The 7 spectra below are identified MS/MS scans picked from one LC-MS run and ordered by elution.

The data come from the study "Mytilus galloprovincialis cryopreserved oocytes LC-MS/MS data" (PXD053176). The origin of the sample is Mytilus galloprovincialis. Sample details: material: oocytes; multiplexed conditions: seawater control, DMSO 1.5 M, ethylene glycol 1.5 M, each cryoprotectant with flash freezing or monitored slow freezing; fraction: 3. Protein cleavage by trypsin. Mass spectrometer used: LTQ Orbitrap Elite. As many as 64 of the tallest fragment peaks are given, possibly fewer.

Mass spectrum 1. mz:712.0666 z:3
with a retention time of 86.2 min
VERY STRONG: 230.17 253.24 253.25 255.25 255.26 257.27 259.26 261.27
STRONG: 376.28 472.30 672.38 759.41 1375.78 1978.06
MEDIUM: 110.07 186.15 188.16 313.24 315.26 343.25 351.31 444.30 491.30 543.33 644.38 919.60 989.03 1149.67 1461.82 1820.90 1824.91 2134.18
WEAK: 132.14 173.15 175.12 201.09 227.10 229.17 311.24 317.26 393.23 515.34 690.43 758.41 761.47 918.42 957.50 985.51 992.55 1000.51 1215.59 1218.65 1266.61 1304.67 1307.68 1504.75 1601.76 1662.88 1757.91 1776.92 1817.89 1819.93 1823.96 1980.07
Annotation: 376.28 is y1, 491.30 is y2, 919.60 is y4, 1375.78 is y8, 1662.88 is y11, 343.25 is b1, 472.30 is b2, 543.33 is b3, 672.38 is b4, 759.41 is b5, 985.51 is b7, 1215.59 is b9, 315.26 is a1, 444.30 is a2, 515.34 is a3, 644.38 is a4, 2134.18 is precursor, 230.17 is intact tag
Best match: [TMT6plex]-LEAESPETEAK[TMT6plex]DK[TMT6plex] 99%
Modified residues: a TMT 6/10/11-plex tag on the N-terminus, a TMT 6/10/11-plex tag on K11 and a TMT 6/10/11-plex tag on K13
Precursor mass error: +0.3 ppm
Intensity explained: 30%
Backbone bonds with an ion: 9 of 12
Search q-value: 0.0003
Order not fixed by the main ion series: P6-E7, T8-E9, A10-K11

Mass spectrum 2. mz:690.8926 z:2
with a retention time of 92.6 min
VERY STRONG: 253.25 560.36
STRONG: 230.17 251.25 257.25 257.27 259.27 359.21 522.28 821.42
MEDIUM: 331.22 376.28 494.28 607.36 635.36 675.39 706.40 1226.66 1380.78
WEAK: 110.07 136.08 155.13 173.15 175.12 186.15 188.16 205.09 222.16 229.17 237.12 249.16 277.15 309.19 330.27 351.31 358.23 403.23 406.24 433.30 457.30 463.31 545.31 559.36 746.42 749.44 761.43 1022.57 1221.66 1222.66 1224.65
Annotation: 376.28 is y1, 463.31 is y2, 560.36 is y3, 675.39 is y4, 746.42 is y5, 1022.57 is y7, 359.21 is b1, 522.28 is b2, 635.36 is b3, 706.40 is b4, 821.42 is b5, 331.22 is a1, 494.28 is a2, 607.36 is a3, 1380.78 is precursor, 136.08 is imm. Y, 230.17 is intact tag
Best match: [TMT6plex]-EYLADPSK[TMT6plex] 99%
Modified residues: a TMT 6/10/11-plex tag on the N-terminus and a TMT 6/10/11-plex tag on K8
Precursor mass error: +0.3 ppm
Intensity explained: 48%
Backbone bonds with an ion: 7 of 7
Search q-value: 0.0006
Order not fixed by the main ion series: none

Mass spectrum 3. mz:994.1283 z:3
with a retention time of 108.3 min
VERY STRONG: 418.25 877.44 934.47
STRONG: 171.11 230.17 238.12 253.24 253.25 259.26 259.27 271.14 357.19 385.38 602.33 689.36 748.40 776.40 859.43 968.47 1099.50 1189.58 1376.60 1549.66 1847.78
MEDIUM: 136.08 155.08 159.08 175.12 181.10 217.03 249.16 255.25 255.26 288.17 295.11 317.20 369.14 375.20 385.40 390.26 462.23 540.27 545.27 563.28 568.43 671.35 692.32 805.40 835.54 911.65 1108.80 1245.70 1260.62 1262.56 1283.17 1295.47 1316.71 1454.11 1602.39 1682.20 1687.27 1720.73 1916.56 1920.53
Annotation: 175.12 is y1, 288.17 is y2, 375.20 is y3, 462.23 is y4, 563.28 is y5, 692.32 is y6, 805.40 is y7, 968.47 is y8, 1099.50 is y9, 1262.56 is y10, 1376.60 is y11, 1720.73 is y15, 317.20 is b1, 418.25 is b2, 602.33 is b4, 689.36 is b5, 776.40 is b6, 877.44 is b7, 934.47 is b8, 1189.58 is b11, 1260.62 is b12, 271.14 is y2-NH3, 136.08 is y2-NH3^2, 357.19 is y3-H2O, 545.27 is y5-H2O, 671.35 is b5-H2O, 859.43 is b7-H2O, 390.26 is a2, 748.40 is a6, 155.08 is internal GP, 159.08 is internal TG, 295.11 is internal YM, 230.17 is intact tag
Best match: [TMT6plex]-STPSSSTGPTGAATGDNYMYIETSSP[Oxidation]R 99%
Modified residues: a TMT 6/10/11-plex tag on the N-terminus and oxidation on P26
Precursor mass error: +0.8 ppm
Intensity explained: 61%
Backbone bonds with an ion: 20 of 26
Protein: Uncharacterized protein (MGAL_10B013252, A0A8B6GPB5)
Location: 906-932
Species: Mytilus galloprovincialis
Order not fixed by the main ion series: P3-S4, P9-G11, A13-D16

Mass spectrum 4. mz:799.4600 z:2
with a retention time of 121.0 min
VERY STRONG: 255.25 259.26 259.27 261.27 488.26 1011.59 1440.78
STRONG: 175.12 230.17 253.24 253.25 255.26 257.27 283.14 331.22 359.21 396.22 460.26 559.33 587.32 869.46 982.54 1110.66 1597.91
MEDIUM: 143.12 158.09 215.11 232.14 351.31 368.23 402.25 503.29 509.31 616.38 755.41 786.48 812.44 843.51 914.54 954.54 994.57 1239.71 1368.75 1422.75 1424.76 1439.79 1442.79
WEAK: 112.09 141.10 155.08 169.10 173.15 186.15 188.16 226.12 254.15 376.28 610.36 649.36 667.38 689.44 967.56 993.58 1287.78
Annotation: 175.12 is y1, 232.14 is y2, 402.25 is y4, 503.29 is y5, 616.38 is y6, 786.48 is y8, 843.51 is y9, 914.54 is y10, 1011.59 is y11, 1110.66 is y12, 1239.71 is y13, 359.21 is b1, 488.26 is b2, 587.32 is b3, 755.41 is b5, 812.44 is b6, 869.46 is b7, 982.54 is b8, 158.09 is y1-NH3, 215.11 is y2-NH3, 993.58 is y11-H2O, 994.57 is y11-NH3, 331.22 is a1, 460.26 is a2, 559.33 is a3, 954.54 is a8, 1597.91 is precursor, 141.10 is internal PA-CO, 169.10 is internal PA, 226.12 is internal PAG, 283.14 is internal PAGG, 396.22 is internal PAGGI, 509.31 is internal PAGGII, 112.09 is imm. R-NH3, 230.17 is intact tag
Best match: [TMT6plex]-EEVPAGGIITGIGR 99%
Modified residues: a TMT 6/10/11-plex tag on the N-terminus
Precursor mass error: +1.0 ppm
Intensity explained: 55%
Backbone bonds with an ion: 12 of 13
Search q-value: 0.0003
Protein: methylcrotonoyl-CoA carboxylase (MGAL_10B089608, A0A8B6HAN5)
Location: 114-127
Species: Mytilus galloprovincialis
Order not fixed by the main ion series: G11-I12

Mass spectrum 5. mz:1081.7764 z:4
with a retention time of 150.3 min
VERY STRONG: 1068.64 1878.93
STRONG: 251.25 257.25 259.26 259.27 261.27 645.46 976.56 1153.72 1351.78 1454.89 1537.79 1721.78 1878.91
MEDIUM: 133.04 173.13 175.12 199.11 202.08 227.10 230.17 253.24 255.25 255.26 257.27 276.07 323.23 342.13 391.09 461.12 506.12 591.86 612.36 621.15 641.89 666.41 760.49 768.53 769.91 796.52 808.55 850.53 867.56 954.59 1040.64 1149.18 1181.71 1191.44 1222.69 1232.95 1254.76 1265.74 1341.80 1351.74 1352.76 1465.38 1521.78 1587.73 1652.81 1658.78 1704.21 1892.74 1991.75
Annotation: 175.12 is y1, 645.46 is y3, 323.23 is y3^2, 760.49 is y4, 976.56 is y6, 1222.69 is y8, 1351.74 is y9, 1537.79 is y11, 1652.81 is y12, 1878.93 is y14, 796.52 is b5, 867.56 is b6, 954.59 is b7, 1068.64 is b8, 1181.71 is b9, 641.89 is b10^2, 666.41 is b4-NH3, 850.53 is b6-NH3, 1265.74 is b10-NH3, 1351.78 is b11-H2O, 1352.76 is b11-NH3, 768.53 is a5, 1040.64 is a8, 1153.72 is a9, 199.11 is internal PE-CO, 202.08 is internal SN, 227.10 is internal PE, 276.07 is internal C[Carbamidomethyl]D, 342.13 is internal DPE, 391.09 is internal C[Carbamidomethyl]DD, 461.12 is internal DDDD, 506.12 is internal C[Carbamidomethyl]DDD, 133.04 is imm. C(cam), 230.17 is intact tag
Best match: [TMT6plex]-RPLSIASNLTSIC[Carbamidomethyl]DDDDEVDPEDGEEFVTDDK[TMT6plex]IR 90%
Modified residues: a TMT 6/10/11-plex tag on the N-terminus, carbamidomethylation on C13 and a TMT 6/10/11-plex tag on K32
Precursor mass error: +0.5 ppm
Intensity explained: 58%
Backbone bonds with an ion: 15 of 33
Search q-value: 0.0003
Protein: Solute carrier family 26, member 5 (MGAL_10B073175, A0A8B6BRP8)
Location: 704-737
Species: Mytilus galloprovincialis
Order not fixed by the main ion series: R1-I5, S11-D20, P21-E22, G24-E25, F27-V28, T29-D30, K32-I33

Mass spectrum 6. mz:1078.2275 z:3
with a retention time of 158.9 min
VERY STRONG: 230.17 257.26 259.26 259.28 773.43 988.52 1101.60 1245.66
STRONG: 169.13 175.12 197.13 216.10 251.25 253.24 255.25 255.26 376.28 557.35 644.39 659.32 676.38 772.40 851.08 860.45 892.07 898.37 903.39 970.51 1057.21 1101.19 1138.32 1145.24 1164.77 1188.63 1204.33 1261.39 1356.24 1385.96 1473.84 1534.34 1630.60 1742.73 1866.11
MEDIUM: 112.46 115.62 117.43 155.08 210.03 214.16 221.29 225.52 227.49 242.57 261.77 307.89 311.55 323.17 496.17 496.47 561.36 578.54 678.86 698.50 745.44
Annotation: 376.28 is y1, 561.36 is y3, 676.38 is y4, 557.35 is b3, 644.39 is b4, 773.43 is b5, 860.45 is b6, 988.52 is b7, 1101.60 is b8, 1188.63 is b9, 1245.66 is b10, 970.51 is b7-H2O, 230.17 is intact tag
Best match: [TMT6plex]-VDLSESQLSGPVVSVVATDDDVDDNAK[TMT6plex] 90%
Modified residues: a TMT 6/10/11-plex tag on the N-terminus and a TMT 6/10/11-plex tag on K27
Precursor mass error: +6.4 ppm
Intensity explained: 33%
Backbone bonds with an ion: 11 of 26
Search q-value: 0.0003
Order not fixed by the main ion series: V1-L3, P11-D23, N25-A26

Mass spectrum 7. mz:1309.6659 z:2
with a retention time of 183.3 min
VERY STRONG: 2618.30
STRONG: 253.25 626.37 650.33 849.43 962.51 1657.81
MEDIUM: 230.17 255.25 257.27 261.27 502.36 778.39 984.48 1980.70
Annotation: 626.37 is y3, 984.48 is y6, 650.33 is b4, 778.39 is b5, 849.43 is b6, 962.51 is b7, 230.17 is intact tag
Best match: [TMT6plex]-SAFDQAITELDTLNEDSYK[TMT6plex] 90%
Modified residues: a TMT 6/10/11-plex tag on the N-terminus and a TMT 6/10/11-plex tag on K19
Precursor mass error: +0.3 ppm
Intensity explained: 42%
Backbone bonds with an ion: 6 of 18
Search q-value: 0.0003
Protein: 14-3-3 protein epsilon (MGAL_10B065428, A0A8B6HI14)
Location: 209-227
Species: Mytilus galloprovincialis
Order not fixed by the main ion series: S1-D4, T8-L13, N14-D16, S17-K19